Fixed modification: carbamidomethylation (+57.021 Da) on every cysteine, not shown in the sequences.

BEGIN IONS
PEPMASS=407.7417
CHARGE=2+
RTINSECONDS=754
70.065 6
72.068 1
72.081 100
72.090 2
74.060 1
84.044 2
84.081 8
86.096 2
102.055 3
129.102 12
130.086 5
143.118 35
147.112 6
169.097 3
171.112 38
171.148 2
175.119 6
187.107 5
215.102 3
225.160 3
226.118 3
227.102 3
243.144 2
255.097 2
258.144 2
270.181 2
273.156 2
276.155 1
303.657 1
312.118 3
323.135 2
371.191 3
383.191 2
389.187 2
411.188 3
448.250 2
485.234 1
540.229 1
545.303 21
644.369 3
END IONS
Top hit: unknown
Measured neutral mass: 813.469 Da

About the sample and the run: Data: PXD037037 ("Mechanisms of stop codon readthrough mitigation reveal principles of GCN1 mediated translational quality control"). Organisms in this study: Caenorhabditis elegans and Homo sapiens. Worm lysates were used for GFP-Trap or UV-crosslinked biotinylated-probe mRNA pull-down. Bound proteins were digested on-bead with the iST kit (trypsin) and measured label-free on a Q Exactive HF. Protease used: trypsin. Peptides were fragmented with HCD and the spectra were recorded on Q Exactive HF.